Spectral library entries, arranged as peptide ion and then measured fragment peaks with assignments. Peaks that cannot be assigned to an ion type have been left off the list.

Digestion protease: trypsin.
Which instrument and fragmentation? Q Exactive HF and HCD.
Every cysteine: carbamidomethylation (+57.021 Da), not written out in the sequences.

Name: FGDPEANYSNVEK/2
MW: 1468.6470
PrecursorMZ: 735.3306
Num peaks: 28
120.081 84 immonium F
129.103 11 y1-H2O
130.087 7 y1-NH3
136.076 7 immonium Y
147.112 18 y1
177.102 5 a2
186.124 18 int NV-CO
199.108 23 int PE-CO
205.098 26 b2
214.118 7 int NV
227.103 44 int PE
258.145 8 y2-H2O
276.157 7 y2
298.141 16 int PEA
320.124 61 b3
342.127 7 int DPE
375.223 7 y3
489.268 7 y4
546.218 6 b5
566.766 6 y10-H2O 2+
575.249 6 int PEANY
575.773 100 y10 2+
617.256 7 b6
739.360 25 y6
853.403 32 y7
924.437 54 y8
1053.492 18 y9
1150.540 58 y10
Confidence: high, 99%

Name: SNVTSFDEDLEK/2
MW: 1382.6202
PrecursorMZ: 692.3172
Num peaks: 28
120.081 1 immonium F
129.103 3 y1-H2O
147.113 4 y1
173.129 2 int VT-CO
174.087 7 a2
184.072 1 b2-H2O
185.056 8 b2-NH3
201.123 6 int VT
202.082 100 b2
258.146 2 y2-H2O
273.156 5 a3
276.155 4 y2
284.124 2 b3-NH3
301.151 18 b3
384.188 3 b4-H2O
385.171 8 b4-NH3
389.239 7 y3
402.199 8 b4
471.222 1 b5-H2O
504.265 6 y4
582.772 1 y10-H2O 2+
633.310 8 y5
748.337 12 y6
895.405 14 y7
982.436 37 y8
1065.476 3 y9-H2O
1083.484 57 y9
1182.551 13 y10
Confidence: high, 99%

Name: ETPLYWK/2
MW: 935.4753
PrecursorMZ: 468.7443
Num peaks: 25
102.055 3 a1
129.103 14 y1-H2O
130.087 13 y1-NH3
136.076 8 immonium Y
147.113 28 y1
159.091 7 immonium W
183.149 41 int PL-CO
199.109 2 int TP
203.103 34 a2
211.144 30 int PL
213.087 25 b2-H2O
231.098 13 b2
310.141 22 b3-H2O
315.182 2 y2-H2O
316.165 3 y2-NH3
322.154 13 int YW-CO
333.192 52 y2
350.147 12 int YW
353.700 100 y5 2+
374.207 28 int PLY
423.224 3 b4-H2O
496.255 65 y3
560.286 9 int PLYW
609.340 34 y4
706.392 71 y5
Confidence: high, 99%

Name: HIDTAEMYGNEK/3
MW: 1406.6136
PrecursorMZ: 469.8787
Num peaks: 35
102.055 29 immonium E
104.053 41 immonium M
110.072 40 immonium H
129.103 26 y1-H2O
130.086 6 y1-NH3
136.076 93 immonium Y
147.113 19 y1
172.071 4 int GN
201.124 36 int ID-CO
223.156 30 a2
229.118 7 int ID
251.150 36 b2
258.145 19 y2-H2O
276.155 15 y2
301.114 4 int GNE
305.646 5 y5 2+
325.150 4 b6-H2O 2+
335.133 13 int YGN
348.166 13 b3-H2O
366.177 16 b3
373.173 4 y3-NH3
390.198 7 y3
430.193 6 y4-NH3
447.219 88 y4
449.213 24 b4-H2O
467.225 32 b4
510.264 14 a5
520.250 24 b5-H2O
538.262 47 b5
610.282 100 y5
639.308 13 a6
667.305 71 b6
741.326 38 y6
798.344 15 b7
870.362 5 y7
Confidence: high, 99%

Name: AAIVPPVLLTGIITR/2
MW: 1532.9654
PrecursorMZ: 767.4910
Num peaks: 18
143.081 2 b2
169.134 2 int VP-CO
197.129 4 int VP
228.172 1 a3
256.165 65 b3
294.180 1 int VPP
310.215 1 int IVP
327.239 9 a4
355.234 12 b4
407.265 1 int IVPP
541.855 4 y10 2+
590.376 100 y11 2+
660.407 4 y6
773.488 4 y7
886.580 4 y8
1082.697 11 y10
1179.746 91 y11
1278.816 4 y12
Confidence: high, 99%